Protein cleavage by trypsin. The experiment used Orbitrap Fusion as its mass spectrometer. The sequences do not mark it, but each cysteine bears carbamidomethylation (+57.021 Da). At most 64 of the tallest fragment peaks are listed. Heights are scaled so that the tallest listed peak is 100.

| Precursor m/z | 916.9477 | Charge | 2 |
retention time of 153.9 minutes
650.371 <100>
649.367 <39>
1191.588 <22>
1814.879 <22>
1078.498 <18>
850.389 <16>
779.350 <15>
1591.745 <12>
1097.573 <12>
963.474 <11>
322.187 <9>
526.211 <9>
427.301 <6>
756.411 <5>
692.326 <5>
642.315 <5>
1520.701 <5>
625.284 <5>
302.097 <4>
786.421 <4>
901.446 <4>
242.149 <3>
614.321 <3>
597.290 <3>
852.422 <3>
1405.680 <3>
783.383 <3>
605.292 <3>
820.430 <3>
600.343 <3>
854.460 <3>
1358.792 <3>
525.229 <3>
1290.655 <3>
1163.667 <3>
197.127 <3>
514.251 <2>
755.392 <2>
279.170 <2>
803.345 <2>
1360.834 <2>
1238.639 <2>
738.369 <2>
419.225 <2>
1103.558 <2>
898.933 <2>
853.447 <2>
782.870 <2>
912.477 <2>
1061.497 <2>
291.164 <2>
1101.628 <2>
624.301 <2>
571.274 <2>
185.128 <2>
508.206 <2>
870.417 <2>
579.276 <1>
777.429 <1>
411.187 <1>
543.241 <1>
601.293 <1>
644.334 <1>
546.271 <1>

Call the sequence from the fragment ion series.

The precursor sits at m/z 916.9477 with charge 2+, so the neutral mass is 1831.881 Da.

Stepping through the y ions from the C-terminus, beginning from water plus a proton (19.018):
y(n) 291.164: +272.146 = a gap, not read here
y(n) 419.225: +128.061 = Q
y(n) 605.292: +186.067 = a gap consistent with W, or A + D, or E + G
y(n) 692.326: +87.034 = S
y(n) 779.350: +87.024 = S
y(n) 850.389: +71.039 = A
y(n) 963.474: +113.085 = L/I
y(n) 1078.498: +115.024 = D
y(n) 1191.588: +113.090 = L/I
y(n) 1290.655: +99.067 = V
y(n) 1405.680: +115.025 = D
y(n) 1520.701: +115.021 = D
y(n) 1591.745: +71.044 = A
Step from the final y ion to the whole peptide (MH+): 241.14 = a gap consistent with L/I + Q

Take a proton (1.007) as the start and read the b series from the N-terminus:
b2 242.149: +241.142 = a gap consistent with L/I + Q
b(n) 543.241: +301.092 = a gap consistent with D + W
b(n) 642.315: +99.074 = V
b(n) 755.392: +113.077 = L/I
b(n) 870.417: +115.025 = D

Reading, N- to C-terminus: [241.142]ADDVLDLASS[186.067]Q[272.146] (unresolved stretches are given as masses). Each L may be isoleucine.

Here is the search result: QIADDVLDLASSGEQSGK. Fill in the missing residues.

The gap of 241.142 is QI, calculated 241.143.
The gap of 186.067 is GE, calculated 186.064.
The gap of 272.146 is SGK, calculated 272.148.
Peptide mass: 1831.880 Da (calculated).

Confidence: very strong
Assignments: {"y12": 1191.59, "y11": 1078.50, "y9": 850.39, "y8": 779.35, "y16": 1591.75, "y10": 963.47, "b5-NH3": 526.21, "y7": 692.33, "b6": 642.32, "y15": 1520.70, "b6-NH3": 625.28, "int(ADD)": 302.10, "b2": 242.15, "b8-H2O": 852.42, "y14": 1405.68, "y6": 605.29, "b5-H2O": 525.23, "y13": 1290.66, "b7": 755.39, "b7-NH3": 738.37, "y4": 419.23, "y3": 291.16, "b6-H2O": 624.30, "b8": 870.42, "b4-NH3": 411.19, "b5": 543.24}